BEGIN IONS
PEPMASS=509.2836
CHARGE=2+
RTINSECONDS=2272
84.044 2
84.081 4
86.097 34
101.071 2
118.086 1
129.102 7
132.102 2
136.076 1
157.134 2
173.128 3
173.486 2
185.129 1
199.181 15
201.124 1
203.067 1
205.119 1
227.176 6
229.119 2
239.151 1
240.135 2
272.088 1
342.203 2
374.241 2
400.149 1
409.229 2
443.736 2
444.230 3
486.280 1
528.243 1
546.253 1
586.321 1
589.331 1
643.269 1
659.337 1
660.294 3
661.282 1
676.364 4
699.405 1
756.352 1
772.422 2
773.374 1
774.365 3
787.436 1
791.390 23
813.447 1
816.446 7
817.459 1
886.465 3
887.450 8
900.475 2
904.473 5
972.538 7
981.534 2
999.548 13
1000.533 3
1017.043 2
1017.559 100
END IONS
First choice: LLDSSQKNL
How sure: 99%
Modifications: none | Error: +2.4 ppm | Organism: Homo sapiens | Neutral mass: 1016.553 Da
Ion assignments:
| m/z | ion |
|---|---|
| 1017.559 | parent |
| 86.097 | imm. L/I |
| 791.390 | y7 |
| 199.181 | a2 |
| 887.450 | y8-NH3 |
| 227.176 | b2 |
| 904.473 | y8 |
| 676.364 | y6 |
| 84.081 | imm. K-NH3 |
| 886.465 | b8 |
| 444.230 | y8-NH3 2+ |
| 774.365 | y7-NH3 |
| 443.736 | b8 2+ |
| 374.241 | y3 |
| 772.422 | b7 |
| 342.203 | b3 |
| 101.071 | imm. Q |
| 132.102 | y1 |
| 229.119 | y2-NH3 |
| 84.044 | imm. Q-NH3 |
| 589.331 | y5 |
| 773.374 | y7-H2O |
| 659.337 | y6-NH3 |

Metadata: The sample under study is from Homo sapiens. Sample details: run type: fraction series; strain: SK-N-MC expressing HLA-A*02:01; material: cells; health: Ewing sarcoma; treatment: untreated; extract: HLA class I peptides (bb7.2 immunoprecipitation); fraction: 3. Sample preparation did not include digestion with a protease. Analysis was carried out on Orbitrap Fusion.